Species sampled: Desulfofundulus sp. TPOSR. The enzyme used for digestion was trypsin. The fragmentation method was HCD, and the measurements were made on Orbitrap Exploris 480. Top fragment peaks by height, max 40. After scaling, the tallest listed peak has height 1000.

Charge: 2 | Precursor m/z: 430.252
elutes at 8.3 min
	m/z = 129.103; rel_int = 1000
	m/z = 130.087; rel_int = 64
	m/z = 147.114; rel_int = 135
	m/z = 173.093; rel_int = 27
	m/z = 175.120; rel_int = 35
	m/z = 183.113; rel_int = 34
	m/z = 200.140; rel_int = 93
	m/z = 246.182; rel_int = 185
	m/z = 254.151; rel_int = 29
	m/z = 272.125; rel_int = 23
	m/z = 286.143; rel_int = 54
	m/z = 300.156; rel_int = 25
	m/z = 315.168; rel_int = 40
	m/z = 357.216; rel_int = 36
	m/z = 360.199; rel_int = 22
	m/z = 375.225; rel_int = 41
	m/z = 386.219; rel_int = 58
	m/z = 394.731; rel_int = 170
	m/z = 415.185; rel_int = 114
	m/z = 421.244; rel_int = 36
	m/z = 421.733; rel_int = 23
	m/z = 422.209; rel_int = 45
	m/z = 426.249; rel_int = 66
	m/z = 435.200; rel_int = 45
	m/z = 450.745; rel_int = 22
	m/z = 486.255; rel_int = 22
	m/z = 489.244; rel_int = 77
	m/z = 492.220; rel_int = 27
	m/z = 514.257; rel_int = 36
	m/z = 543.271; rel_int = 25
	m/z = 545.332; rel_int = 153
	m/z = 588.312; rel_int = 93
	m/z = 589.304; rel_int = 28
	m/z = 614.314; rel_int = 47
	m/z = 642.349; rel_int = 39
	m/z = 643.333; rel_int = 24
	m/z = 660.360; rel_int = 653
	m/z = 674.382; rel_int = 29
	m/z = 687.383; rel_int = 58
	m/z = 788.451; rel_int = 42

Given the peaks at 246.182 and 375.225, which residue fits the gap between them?
Observed difference: 129.043. Matching residue: glutamate (E). Residue mass: 129.043.

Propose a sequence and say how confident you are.
AKDGIEVK
Match probability: 99%

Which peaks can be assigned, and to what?
  129.103 y1-18
  130.087 y1-17
  147.114 y1
  183.113 b2-17
  200.140 b2
  246.182 y2
  286.143 internal-DGI
  300.156 internal-GIE
  315.168 b3
  357.216 y3-18
  375.225 y3
  386.219 y7-17^2
  394.731 y7^2
  415.185 internal-DGIE
  421.244 precursor-18^2
  421.733 precursor-17^2
  545.332 y5
  614.314 b6
  642.349 y6-18
  643.333 y6-17
  660.360 y6
  788.451 y7

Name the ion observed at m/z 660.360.
The peak at m/z 660.360 is the ion y6, which here means the last 6 residues (DGIEVK), charge 1+.

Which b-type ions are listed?
b2, b3 and b6.